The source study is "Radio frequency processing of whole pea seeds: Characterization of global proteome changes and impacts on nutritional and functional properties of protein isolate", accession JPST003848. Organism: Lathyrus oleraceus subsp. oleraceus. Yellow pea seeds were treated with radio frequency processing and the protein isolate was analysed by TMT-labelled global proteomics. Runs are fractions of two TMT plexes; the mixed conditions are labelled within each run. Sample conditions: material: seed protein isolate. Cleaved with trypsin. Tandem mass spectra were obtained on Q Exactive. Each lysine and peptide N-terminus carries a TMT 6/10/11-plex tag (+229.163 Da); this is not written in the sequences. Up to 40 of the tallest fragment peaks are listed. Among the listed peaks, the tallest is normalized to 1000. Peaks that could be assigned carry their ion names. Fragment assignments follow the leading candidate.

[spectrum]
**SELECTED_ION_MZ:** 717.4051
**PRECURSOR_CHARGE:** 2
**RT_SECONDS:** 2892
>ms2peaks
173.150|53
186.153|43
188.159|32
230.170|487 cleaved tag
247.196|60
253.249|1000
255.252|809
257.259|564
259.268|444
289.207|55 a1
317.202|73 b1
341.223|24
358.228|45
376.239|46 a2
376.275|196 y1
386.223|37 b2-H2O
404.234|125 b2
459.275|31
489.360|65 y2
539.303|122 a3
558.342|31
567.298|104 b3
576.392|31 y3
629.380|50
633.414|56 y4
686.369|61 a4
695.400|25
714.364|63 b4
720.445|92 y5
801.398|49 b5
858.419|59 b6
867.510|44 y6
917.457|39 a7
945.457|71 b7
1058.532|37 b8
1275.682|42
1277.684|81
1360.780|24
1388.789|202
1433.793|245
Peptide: SSYFSGSLK (99%)
Share of listed intensity explained: 33% | Protein match: Peptidase A1 domain-containing protein (KIW84_051575, A0A9D4WME7) | Residues: 250-258